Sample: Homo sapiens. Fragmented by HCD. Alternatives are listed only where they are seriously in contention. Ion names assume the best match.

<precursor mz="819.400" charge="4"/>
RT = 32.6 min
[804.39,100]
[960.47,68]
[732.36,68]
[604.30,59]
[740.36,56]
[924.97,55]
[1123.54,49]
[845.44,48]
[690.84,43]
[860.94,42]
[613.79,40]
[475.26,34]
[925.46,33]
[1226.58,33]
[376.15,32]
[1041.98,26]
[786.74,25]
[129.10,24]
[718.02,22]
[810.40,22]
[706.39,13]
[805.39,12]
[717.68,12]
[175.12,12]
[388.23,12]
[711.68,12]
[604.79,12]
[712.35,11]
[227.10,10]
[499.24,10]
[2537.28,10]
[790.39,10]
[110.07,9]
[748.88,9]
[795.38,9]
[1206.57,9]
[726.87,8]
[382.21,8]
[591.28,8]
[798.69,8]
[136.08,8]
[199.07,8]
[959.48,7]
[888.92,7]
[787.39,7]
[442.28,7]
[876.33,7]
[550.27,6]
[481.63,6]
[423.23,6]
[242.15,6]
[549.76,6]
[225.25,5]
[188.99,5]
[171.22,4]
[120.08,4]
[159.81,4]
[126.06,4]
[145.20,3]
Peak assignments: 110.07 = immonium H; 120.08 = immonium F; 136.08 = immonium Y; 175.12 = y1; 227.10 = EP internal; 242.15 = QL internal; 382.21 = QPGV internal; 388.23 = y3; 423.23 = y7++; 475.26 = y4; 499.24 = b9++; 549.76 = b10++; 550.27 = b10++ isotope; 591.28 = b5; 604.30 = y5; 604.79 = b11-H2O++; 613.79 = b11++; 690.84 = b13++; 717.68 = b20+++; 732.36 = y6; 740.36 = b14++; 795.38 = b15-H2O++; 804.39 = b15++; 805.39 = y21+++; 845.44 = y7; 860.94 = b16++; 888.92 = y15-H2O++; 924.97 = b17++; 959.48 = b18-H2O++; 960.47 = y8; 1123.54 = y9; 1206.57 = y10-H2O; 1226.58 = b11
Best candidate: KFEGEPATHTQPGVQLQSNTYDLQESNVR via the M+1 peak
Confidence: strong
Modifications: none
Molecular formula: C140H217N41O50
Theoretical neutral mass: 3272.5698 Da
Matched intensity: 73%
Bonds covered: 18 of 28
Species: Homo sapiens
Precursor neutral mass: 3273.571 Da (M+1 peak)